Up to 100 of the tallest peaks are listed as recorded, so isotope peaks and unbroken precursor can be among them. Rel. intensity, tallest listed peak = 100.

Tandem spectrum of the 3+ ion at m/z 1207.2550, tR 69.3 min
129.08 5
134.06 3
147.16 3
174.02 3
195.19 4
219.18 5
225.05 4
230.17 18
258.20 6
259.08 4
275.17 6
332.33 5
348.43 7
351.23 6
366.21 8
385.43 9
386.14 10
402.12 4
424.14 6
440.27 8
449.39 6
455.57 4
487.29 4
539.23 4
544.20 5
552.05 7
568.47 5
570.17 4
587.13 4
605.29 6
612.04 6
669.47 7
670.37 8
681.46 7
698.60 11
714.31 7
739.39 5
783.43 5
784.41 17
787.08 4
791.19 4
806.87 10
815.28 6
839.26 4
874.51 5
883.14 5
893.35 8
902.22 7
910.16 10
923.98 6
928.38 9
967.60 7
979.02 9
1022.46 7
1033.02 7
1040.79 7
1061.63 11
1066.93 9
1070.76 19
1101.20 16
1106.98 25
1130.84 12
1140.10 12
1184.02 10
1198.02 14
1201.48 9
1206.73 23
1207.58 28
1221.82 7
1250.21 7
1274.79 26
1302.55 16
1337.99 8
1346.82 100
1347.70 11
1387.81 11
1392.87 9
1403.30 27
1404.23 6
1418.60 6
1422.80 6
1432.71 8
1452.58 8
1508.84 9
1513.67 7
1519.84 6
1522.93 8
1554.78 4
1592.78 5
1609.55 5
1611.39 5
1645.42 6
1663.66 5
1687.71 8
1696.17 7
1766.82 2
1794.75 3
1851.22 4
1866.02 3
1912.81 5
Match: TQTAGEQVLPVEQVPEPERSELGMDDNPVAQQK
Posterior probability: 0.90
Molecular formula: C152H247N43O57S
Calculated monoisotopic mass: 3618.7472 Da
Share of listed intensity explained: 35%
Bond coverage: 12 of 32
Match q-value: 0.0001
Assigned peaks: y24^2 = 1346.82 | y25^2 = 1403.30 | y19^2 = 1070.76 | b2 = 230.17 | y7 = 784.41 | y31^3 = 1130.84 | y19-H2O^2 = 1061.63 | y21^2 = 1184.02 | y3-NH3 = 386.14 | precursor-H2O^3 = 1201.48 | b9 = 928.38 | y15 = 1687.71 | y24-H2O^2 or y24-NH3^2 = 1337.99 | y6 = 670.37 | y14-H2O = 1513.67 | y2 = 275.17 | b26^2 = 1418.60 | y30^2 = 1645.42 | b8 = 815.28 | y2-NH3 = 258.20 | b6-H2O = 570.17 | b4 = 402.12 | y1 = 147.16

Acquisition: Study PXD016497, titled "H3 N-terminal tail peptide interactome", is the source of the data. Material from Xenopus laevis was analysed. Streptavidin beads carrying biotinylated H3.3 tail peptides incubated with interphase or mitotic egg extracts, washed, on-bead trypsin/LysC digestion, C18 StageTip desalting; RSLCnano nanoLC coupled to an Orbitrap Fusion Tribrid; Sequest HF search (Proteome Discoverer). Experimental condition: material: egg extract; extract: biotinylated H3.3 N-terminal tail peptide pull-down, streptavidin beads. Digestion of the proteins employed trypsin. Fragmentation mode: HCD. Fragments were measured at unit resolution, so match them within 0.5 m/z.